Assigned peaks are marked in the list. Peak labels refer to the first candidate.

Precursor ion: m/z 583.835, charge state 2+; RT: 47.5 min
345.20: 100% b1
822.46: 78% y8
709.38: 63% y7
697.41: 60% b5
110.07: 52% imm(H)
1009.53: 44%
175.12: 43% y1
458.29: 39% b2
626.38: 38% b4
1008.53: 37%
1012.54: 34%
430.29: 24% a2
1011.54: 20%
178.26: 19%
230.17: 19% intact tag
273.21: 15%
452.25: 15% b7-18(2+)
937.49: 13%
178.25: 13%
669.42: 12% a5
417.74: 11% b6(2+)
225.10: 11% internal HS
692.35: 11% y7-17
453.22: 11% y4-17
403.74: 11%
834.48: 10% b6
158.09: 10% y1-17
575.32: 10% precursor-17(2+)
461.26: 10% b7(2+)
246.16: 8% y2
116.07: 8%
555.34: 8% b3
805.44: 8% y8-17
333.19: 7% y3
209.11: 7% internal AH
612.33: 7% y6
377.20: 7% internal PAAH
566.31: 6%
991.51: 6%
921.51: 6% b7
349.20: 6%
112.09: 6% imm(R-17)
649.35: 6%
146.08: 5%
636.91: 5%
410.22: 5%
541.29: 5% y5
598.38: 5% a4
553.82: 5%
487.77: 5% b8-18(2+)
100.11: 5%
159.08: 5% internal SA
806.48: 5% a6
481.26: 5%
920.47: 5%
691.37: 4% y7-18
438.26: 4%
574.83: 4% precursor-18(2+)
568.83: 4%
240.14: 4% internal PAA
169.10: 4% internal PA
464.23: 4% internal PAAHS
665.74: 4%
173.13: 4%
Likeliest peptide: [+229.1629]-DLPAAHSAR - 0.99
Elemental formula: C47[13C]4H84N15[15N]O15
Calculated mass: 1165.6407 Da
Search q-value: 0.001
Protein: ABC-type phosphate transport system periplasmic component-like protein (Dhaf_0121, B8FZA7)
Taxon: Desulfitobacterium hafniense
Measured neutral mass: 1165.655 Da

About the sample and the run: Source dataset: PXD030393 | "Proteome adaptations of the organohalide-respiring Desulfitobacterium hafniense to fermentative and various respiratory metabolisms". The analysed material came from Desulfitobacterium hafniense DCB-2. Experimental condition: strain: DCB-2; material: cells; extract: OFF-Gel peptide fraction; fraction: 10. The proteins were cleaved with trypsin. Instrument: Orbitrap Fusion Lumos; fragmentation: HCD.